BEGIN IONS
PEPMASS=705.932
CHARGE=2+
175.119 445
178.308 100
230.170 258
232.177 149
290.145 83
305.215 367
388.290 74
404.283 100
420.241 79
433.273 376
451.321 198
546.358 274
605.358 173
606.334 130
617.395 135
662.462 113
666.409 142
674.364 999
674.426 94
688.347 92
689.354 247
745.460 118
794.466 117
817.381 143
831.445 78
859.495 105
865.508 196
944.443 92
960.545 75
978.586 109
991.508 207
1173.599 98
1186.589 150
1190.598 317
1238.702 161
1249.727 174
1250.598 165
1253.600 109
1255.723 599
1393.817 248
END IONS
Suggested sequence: (tmtpro)-QIAQNTK(tmtpro)
P(correct): 99%
Modified residues: a TMTpro tag on the N-terminus and a TMTpro tag on K7; Monoisotopic mass: 1409.8488 Da; From protein: E3 ubiquitin-protein ligase TRIM21 (Trim21, Q62191); Precursor neutral mass: 1409.849 Da; Residues whose order the peaks leave open: none
Ion assignments: 433.273 is b1 | 305.215 is tag ion | 546.358 is b2 | 451.321 is y1 | 865.508 is y5 | 666.409 is y3 | 617.395 is b3 | 745.460 is b4 | 794.466 is y4 | 978.586 is y6 | 859.495 is b5 | 960.545 is b6

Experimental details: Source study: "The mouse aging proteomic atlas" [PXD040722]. Sample: Mus musculus. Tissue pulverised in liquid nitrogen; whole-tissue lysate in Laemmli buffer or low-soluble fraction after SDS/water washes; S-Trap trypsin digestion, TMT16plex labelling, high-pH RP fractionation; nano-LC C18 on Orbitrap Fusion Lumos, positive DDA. Sample details: strain: C57BL/6J; genotype: wild type; mixed in run: ages 6, 15, 24 and 30 months. The protein sample was treated with trypsin for digestion. Mass spectrometer: Orbitrap Fusion Lumos.